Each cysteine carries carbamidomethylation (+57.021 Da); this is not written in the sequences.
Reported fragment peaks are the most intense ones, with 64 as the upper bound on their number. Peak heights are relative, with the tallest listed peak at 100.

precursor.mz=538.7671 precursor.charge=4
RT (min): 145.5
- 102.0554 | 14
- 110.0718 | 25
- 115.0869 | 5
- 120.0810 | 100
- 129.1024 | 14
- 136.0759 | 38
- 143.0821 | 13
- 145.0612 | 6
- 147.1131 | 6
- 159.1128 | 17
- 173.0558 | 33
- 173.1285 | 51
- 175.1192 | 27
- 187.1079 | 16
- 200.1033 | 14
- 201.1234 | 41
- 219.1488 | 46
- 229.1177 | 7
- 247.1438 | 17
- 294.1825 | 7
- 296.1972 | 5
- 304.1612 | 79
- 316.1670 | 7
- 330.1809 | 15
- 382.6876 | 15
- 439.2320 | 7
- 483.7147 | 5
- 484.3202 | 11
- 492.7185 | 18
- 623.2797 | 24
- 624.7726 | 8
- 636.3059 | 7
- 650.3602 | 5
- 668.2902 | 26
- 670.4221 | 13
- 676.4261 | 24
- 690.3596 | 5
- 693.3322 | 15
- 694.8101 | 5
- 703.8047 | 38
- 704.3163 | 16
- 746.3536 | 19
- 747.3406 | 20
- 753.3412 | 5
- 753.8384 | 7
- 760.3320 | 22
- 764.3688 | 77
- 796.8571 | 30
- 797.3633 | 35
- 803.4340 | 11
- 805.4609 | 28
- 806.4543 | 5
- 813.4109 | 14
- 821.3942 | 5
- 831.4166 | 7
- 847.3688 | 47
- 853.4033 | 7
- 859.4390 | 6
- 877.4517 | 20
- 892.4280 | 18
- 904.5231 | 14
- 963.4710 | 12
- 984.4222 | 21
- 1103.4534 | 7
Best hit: VFSLLSVASTYHSHGFDER, very high, 99%
Modified residues: none | Elemental formula: C97H142N26O30 | Intensity explained: 62% | Observed mass: 2151.039 Da | Order not fixed by the main ion series: V1-F2, S3-L4, T10-Y11, G15-D17
Peak labels:
imm(E): 102.0554
imm(H): 110.0718
imm(F): 120.0810
imm(Y): 136.0759
internal SV-CO: 159.1128
internal SL-CO: 173.1285
y1: 175.1192
internal SV: 187.1079
internal SL: 201.1234
a2: 219.1488
b2: 247.1438
y2: 304.1612
b3-H2O: 316.1670
y8-H2O++: 483.7147
y8++: 492.7185
y5: 623.2797
y10++: 624.7726
y11++: 668.2902
y12-H2O++: 694.8101
y12++: 703.8047
y13++: 753.3412
y13++ iso1: 753.8384
y6: 760.3320
y14++: 796.8571
y14++ iso1: 797.3633
y7: 847.3688
y15++: 853.4033
b9: 904.5231
y8: 984.4222

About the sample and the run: Digestion was done with trypsin. What were the spectra measured on? Q Exactive.